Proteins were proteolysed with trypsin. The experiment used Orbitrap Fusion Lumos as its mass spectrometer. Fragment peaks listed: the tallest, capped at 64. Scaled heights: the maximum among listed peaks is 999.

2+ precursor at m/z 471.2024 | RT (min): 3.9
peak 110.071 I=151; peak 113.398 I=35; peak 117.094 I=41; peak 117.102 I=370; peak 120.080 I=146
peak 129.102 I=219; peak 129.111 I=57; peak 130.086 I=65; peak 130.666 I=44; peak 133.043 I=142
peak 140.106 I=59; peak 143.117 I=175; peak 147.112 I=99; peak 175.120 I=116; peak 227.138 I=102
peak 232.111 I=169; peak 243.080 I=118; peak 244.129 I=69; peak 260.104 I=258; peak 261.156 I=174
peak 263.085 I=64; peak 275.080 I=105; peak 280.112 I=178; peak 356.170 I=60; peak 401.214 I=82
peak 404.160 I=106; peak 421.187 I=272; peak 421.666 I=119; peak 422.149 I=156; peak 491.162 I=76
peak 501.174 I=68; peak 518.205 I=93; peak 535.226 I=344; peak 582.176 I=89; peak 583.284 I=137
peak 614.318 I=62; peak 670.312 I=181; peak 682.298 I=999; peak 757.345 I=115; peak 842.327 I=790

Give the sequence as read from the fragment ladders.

Neutral precursor mass: 940.390 Da, from m/z 471.2024 at charge 2+.

y ladder, starting at 19.018 for water plus a proton, read from the C-terminus:
y1 147.112: +128.094 = K
y2 261.156: +114.044 = N
y3 421.187: +160.031 = C(+57.02)
y4 535.226: +114.039 = N
y5 682.298: +147.072 = F
y6 842.327: +160.029 = C(+57.02)
Last y ion to whole peptide (MH+): 99.07 = V

The peptide matched here is VC[Carbamidomethyl]FNC[Carbamidomethyl]NK; its mass is calculated as 940.390 Da.

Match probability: 0.99
Matched peaks: y5 at 682.298, y6 at 842.327, y4 at 535.226, y3 at 421.187, b2 at 260.104, y1-H2O at 129.102, y2 at 261.156, a2 at 232.111, internal-C[Carbamidomethyl]FN at 422.149, F immonium at 120.080, C(cam) immonium at 133.043, y6++ at 421.666, y3-NH3 at 404.160, internal-NC[Carbamidomethyl] at 275.080, y1 at 147.112, y4-NH3 at 518.205, internal-C[Carbamidomethyl]FNC[Carbamidomethyl] at 582.176, y2-NH3 at 244.129, y1-NH3 at 130.086